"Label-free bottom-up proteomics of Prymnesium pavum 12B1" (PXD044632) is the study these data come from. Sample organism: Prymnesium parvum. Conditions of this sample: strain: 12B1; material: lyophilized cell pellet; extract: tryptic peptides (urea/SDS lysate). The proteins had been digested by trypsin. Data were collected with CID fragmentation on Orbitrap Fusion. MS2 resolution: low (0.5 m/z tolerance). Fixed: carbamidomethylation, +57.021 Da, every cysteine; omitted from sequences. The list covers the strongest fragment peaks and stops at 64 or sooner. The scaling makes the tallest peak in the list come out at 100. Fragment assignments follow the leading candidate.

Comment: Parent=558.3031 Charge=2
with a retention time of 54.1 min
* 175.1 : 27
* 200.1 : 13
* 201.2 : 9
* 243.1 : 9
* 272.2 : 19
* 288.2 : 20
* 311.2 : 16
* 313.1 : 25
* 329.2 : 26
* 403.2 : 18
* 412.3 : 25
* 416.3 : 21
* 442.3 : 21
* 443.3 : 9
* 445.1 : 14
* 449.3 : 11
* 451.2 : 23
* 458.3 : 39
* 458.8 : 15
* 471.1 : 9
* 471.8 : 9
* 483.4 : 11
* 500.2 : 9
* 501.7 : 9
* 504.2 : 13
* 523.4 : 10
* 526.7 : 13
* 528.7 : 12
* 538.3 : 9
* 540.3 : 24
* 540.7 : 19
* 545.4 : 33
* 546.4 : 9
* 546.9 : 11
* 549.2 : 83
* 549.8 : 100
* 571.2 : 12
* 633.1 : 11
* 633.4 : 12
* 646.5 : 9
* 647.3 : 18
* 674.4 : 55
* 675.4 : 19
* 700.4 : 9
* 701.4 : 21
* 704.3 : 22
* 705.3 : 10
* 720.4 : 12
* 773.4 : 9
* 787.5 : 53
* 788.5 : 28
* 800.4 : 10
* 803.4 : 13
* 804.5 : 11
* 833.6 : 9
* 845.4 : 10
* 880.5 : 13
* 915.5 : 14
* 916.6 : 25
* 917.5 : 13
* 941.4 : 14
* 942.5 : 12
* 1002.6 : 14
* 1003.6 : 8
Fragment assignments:
y1 +R	175.1
y2 +L	288.2
y3 +Q	416.3
y4 +E	545.4
y5 +E	674.4
y6 +L	787.5
y7 +Q	915.5
y7^2	458.3
y8 +S	1002.6
y8^2	501.7
b2 +IS	201.2
b3 +Q	329.2
b4 +L	442.3
b6 +EE	700.4
b8 +QL	941.4
b3-H2O	311.2
parent-H2O^2	549.2
y4+i	546.4
y5+i	675.4
y6+i	788.5
y8+i	1003.6
Match: ISQLEEQLR (prob. 0.99)
Modified residues: none; Formula: C47H82N14O17; Monoisotopic mass: 1114.5982 Da; Error: -5.9 ppm; Matched intensity: 44%; Bond coverage: 8 of 8; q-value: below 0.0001; Organism: Prymnesium parvum; Measured neutral mass: 1114.592 Da